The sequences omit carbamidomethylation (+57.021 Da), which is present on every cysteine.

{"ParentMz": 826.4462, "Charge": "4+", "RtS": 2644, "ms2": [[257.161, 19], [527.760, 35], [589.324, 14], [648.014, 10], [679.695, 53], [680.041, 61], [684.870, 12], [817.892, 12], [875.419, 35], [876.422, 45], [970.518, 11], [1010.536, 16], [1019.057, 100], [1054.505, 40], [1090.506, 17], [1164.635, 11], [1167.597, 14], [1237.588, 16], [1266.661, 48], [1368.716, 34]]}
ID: KQGPGEVTAADIVPPAGVTVHNPDLHIASLNGK - 60%
Neutral mass: 3301.756 Da
Explained peaks:
b2: 257.16
b11 2+: 527.76
y6: 589.32
y20 3+: 679.70
y19 2+: 970.52
y20-NH3 2+: 1010.54
y20 2+: 1019.06
b11: 1054.51
y11: 1164.64
b12: 1167.60
b13: 1266.66

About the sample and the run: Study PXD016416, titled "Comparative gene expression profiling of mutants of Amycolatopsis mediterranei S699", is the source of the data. Taxon: Amycolatopsis mediterranei S699. The protein sample was treated with trypsin for digestion. Which instrument? Q Exactive.